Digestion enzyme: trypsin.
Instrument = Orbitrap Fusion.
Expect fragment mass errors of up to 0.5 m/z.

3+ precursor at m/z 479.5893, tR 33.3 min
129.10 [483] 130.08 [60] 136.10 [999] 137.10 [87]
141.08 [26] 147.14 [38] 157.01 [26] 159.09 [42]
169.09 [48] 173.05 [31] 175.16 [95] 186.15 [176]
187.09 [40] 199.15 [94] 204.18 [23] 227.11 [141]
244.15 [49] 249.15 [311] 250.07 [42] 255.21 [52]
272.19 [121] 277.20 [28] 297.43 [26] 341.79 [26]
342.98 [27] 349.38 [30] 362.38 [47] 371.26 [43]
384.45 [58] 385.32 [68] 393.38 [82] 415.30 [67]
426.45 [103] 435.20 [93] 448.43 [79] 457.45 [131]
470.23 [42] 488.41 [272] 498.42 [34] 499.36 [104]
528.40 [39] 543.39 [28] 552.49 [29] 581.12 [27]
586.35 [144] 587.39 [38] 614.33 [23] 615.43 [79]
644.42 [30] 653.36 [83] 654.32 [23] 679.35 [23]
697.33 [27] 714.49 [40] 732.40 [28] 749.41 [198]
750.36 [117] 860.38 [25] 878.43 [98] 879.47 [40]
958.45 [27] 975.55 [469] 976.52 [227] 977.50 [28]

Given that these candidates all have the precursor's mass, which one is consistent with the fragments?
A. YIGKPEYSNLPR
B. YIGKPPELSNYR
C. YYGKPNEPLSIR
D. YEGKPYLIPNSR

Candidate A: YIGKPEYSNLPR. Counting the matched b and y ions gives 16 for A, 9 for B, 6 for C and 3 for D.

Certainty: 99%
Fragment matches: immonium Y 136.10, y1 175.16, a2 249.15, y2-NH3 255.21, y2 272.19, b2 277.20, y3 385.32, b7++ 426.45, y8++ 488.41, y4 499.36, y9++ 552.49, y5 586.35, y5 iso1 587.39, y6-NH3 732.40, y6 749.41, y6 iso1 750.36, y7 878.43, y7 iso1 879.47, y8-NH3 958.45, y8 975.55, y8 iso1 976.52